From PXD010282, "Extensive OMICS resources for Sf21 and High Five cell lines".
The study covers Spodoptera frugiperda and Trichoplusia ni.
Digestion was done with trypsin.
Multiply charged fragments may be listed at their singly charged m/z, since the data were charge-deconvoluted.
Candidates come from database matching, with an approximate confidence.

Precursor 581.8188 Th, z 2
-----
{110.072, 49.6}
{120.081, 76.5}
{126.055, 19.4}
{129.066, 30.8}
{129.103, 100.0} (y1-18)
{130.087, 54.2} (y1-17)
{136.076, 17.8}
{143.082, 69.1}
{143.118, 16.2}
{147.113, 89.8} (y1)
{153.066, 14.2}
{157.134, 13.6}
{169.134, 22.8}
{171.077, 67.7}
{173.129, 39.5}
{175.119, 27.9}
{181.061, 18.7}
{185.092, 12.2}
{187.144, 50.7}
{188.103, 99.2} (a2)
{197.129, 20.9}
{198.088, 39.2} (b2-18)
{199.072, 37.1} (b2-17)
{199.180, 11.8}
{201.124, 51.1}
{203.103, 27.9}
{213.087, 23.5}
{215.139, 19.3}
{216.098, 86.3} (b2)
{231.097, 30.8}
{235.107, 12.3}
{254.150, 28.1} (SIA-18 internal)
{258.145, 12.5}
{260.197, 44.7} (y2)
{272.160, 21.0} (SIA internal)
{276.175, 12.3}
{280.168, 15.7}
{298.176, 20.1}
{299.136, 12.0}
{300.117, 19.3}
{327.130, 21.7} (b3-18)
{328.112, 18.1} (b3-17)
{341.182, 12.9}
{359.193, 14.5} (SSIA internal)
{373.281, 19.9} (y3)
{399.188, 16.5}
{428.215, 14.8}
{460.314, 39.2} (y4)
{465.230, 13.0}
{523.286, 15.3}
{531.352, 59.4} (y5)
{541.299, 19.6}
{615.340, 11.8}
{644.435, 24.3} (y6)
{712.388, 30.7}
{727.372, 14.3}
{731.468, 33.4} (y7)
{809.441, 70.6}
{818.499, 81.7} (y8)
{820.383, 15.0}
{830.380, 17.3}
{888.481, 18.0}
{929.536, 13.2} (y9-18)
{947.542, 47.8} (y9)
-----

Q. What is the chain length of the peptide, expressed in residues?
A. It has 11 residues.

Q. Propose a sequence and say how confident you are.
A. NTESSIASLIK
How sure: 99%